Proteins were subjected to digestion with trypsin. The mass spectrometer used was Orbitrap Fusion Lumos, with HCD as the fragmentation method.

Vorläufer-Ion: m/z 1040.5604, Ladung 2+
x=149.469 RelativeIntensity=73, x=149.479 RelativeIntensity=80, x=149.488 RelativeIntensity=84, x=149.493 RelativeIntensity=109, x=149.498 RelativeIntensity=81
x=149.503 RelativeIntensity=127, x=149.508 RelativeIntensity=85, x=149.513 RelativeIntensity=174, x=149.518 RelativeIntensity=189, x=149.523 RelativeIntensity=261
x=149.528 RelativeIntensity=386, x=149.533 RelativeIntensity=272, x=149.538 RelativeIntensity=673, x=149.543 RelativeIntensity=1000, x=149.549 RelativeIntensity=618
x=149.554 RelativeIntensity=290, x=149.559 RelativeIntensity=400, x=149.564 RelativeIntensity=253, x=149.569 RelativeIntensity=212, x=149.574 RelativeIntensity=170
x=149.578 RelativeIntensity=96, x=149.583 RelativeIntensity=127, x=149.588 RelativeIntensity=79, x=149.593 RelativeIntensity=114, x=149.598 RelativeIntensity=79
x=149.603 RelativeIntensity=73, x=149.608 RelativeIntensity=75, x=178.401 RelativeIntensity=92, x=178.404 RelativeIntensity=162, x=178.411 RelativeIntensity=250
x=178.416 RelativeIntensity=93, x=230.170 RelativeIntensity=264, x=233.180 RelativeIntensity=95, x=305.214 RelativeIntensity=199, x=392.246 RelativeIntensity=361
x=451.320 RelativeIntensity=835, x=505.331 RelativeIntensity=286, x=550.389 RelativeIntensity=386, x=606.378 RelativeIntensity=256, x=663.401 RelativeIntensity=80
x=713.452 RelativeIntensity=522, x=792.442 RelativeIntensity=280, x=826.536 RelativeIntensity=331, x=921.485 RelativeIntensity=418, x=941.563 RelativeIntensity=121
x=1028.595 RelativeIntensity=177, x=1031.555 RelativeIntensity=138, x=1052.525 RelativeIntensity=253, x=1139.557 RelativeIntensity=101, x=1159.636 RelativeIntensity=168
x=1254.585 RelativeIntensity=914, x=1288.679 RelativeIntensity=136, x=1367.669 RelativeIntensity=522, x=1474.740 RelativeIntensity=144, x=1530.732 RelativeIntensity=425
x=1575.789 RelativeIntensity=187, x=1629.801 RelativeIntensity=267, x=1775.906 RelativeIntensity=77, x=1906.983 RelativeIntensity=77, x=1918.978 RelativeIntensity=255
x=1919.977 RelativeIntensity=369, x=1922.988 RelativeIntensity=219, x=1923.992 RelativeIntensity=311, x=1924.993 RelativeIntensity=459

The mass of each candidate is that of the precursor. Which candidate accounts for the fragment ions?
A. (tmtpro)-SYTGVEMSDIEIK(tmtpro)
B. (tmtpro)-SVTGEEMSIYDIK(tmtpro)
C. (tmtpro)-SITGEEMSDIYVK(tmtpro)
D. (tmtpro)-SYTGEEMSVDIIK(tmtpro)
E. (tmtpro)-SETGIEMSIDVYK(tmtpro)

Choice C ((tmtpro)-SITGEEMSDIYVK(tmtpro)). Totals of matched b and y ions: 3 for A, 3 for B, 22 for C, 3 for D and 13 for E.

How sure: very high, 99%
Fragment matches: 305.214 -> cleaved tag, 392.246 -> b1, 451.320 -> y1, 505.331 -> b2, 550.389 -> y2, 606.378 -> b3, 663.401 -> b4, 713.452 -> y3, 792.442 -> b5, 826.536 -> y4, 921.485 -> b6, 941.563 -> y5, 1028.595 -> y6, 1031.555 -> parent-H2O++, 1052.525 -> b7, 1139.557 -> b8, 1159.636 -> y7, 1254.585 -> b9, 1288.679 -> y8, 1367.669 -> b10, 1474.740 -> y10, 1530.732 -> b11, 1575.789 -> y11, 1629.801 -> b12